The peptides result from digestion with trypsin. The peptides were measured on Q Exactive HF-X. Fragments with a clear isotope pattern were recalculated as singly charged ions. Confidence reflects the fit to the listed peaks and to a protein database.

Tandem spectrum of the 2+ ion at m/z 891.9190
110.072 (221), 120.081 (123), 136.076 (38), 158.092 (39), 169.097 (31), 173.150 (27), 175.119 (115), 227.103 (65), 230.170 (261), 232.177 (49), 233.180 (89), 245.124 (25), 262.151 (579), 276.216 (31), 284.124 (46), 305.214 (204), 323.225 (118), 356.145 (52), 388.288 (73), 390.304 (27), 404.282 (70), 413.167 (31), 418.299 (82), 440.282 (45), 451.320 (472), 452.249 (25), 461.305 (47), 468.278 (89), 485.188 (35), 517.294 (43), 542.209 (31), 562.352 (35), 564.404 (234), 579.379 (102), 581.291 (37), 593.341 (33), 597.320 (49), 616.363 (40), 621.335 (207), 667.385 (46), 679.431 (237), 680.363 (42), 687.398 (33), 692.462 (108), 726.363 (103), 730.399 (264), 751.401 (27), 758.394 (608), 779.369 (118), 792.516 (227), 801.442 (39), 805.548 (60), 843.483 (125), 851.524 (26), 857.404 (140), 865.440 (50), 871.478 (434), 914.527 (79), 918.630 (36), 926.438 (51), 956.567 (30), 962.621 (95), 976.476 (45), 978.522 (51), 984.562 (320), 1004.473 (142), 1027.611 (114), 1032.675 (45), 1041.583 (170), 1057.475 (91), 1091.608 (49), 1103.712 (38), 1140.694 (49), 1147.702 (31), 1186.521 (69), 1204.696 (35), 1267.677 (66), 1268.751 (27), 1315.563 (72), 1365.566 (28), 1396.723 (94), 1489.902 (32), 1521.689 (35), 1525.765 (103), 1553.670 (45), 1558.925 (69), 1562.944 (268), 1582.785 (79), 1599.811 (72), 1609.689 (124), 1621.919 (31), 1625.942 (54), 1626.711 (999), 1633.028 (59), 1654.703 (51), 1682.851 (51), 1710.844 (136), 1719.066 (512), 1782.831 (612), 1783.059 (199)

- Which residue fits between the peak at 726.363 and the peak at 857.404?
  Observed 131.041, residue mass 131.040, matched to methionine (M).

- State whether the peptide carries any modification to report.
  Yes, report a TMTpro tag on the N-terminus.

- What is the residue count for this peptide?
  Length: 12 residues.

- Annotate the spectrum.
  - immonium F, 120.08
- immonium Y, 136.08
- y1-NH3, 158.09
- y1, 175.12
- y2-NH3, 245.12
- y2, 262.15
- tag ion, 305.21
- a1, 440.28
- b1, 468.28
- b2, 597.32
- b3, 726.36
- y7, 779.37
- b4, 857.40
- y8, 926.44
- a5, 976.48
- b5, 1004.47
- y9, 1057.48
- y10, 1186.52
- y11, 1315.56
- b10, 1521.69
- precursor, 1782.83

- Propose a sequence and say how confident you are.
  (tmtpro)-YEEMFPAFSDSR (secure, 99%)

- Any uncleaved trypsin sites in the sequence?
  None were missed.

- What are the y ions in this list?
  y1, y2, y7, y8, y9, y10 and y11.

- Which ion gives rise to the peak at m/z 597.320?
  The m/z 597.320 peak is b2, meaning the first 2 residues (YE), charge 1+.